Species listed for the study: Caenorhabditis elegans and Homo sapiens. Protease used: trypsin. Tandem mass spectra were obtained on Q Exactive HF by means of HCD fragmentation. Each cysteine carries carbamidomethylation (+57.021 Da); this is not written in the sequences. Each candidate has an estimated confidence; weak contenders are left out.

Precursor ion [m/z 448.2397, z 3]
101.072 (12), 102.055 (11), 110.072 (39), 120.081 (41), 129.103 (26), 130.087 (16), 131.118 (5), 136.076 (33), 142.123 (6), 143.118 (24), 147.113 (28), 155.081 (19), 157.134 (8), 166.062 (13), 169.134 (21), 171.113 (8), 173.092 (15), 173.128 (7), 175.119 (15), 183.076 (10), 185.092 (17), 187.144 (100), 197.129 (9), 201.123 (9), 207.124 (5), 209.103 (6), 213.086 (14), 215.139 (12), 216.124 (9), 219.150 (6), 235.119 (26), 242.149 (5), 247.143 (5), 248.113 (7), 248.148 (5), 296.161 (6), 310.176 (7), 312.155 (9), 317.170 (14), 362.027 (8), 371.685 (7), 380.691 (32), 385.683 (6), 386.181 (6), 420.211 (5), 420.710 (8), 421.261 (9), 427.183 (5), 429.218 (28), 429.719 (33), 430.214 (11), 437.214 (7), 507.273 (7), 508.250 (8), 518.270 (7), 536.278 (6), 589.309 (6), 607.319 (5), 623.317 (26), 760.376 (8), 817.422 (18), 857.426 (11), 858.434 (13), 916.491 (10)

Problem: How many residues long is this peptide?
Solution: Number of residues: 12.

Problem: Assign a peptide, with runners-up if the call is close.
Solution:
1. TIDPVDLAHAYK	0.99

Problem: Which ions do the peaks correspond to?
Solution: 187.144 [a(2)], 110.072 [imm H], 136.076 [imm Y], 147.113 [y(1)], 129.103 [y(1)-H2O], 817.422 [y(7)], 130.087 [y(1)-NH3], 215.139 [b(2)], 916.491 [y(8)], 197.129 [b(2)-H2O], 312.155 [b(3)-H2O], 507.273 [y(9)²⁺], 437.214 [int DLAH], 310.176 [y(2)], 518.270 [y(4)], 589.309 [y(5)], 427.183 [int DPVD]

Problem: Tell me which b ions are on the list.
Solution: b2.